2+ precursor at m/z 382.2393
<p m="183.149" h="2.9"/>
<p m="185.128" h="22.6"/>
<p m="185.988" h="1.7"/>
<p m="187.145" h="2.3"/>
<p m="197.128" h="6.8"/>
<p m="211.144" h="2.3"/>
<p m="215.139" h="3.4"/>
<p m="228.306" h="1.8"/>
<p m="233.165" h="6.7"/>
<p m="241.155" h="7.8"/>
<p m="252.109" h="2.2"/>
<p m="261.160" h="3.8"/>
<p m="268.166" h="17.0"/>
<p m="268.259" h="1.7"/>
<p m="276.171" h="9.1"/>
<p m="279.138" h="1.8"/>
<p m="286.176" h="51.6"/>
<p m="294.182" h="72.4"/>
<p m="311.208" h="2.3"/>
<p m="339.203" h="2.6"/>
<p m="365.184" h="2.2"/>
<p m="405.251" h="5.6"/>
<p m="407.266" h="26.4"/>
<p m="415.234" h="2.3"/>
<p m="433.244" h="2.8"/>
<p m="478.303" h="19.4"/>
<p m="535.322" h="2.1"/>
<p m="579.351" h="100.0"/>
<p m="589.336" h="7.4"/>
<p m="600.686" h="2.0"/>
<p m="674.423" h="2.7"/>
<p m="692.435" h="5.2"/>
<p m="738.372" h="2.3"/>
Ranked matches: {"AITALFK": 0.99}
Mods: none; Formula: C37H62N8O9; Calculated monoisotopic mass: 762.4640 Da; Mass error: +0.1 ppm; Backbone bonds with an ion: 5 of 6; Protein's organism: Saccharomyces cerevisiae; Order not shown by the fragments: F6-K7
Annotated peaks: 185.128 b2, 187.145 internal-IT-28, 197.128 internal-IT-18, 215.139 internal-IT, 233.165 internal-LF-28, 261.160 internal-LF, 268.166 b3-18, 276.171 y2-18, 286.176 b3, 294.182 y2, 339.203 b4-18, 407.266 y3, 433.244 internal-TALF, 478.303 y4, 579.351 y5, 674.423 y6-18, 692.435 y6

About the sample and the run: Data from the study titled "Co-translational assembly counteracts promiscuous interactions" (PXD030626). The biological material was derived from Saccharomyces cerevisiae. Recorded for this sample: material: affinity pull-down eluate. Digestion of the proteins employed trypsin. Which instrument? Orbitrap Fusion Lumos. Peaks come from MaxQuant's processed lists, in which most multiply charged fragments are given as 1+.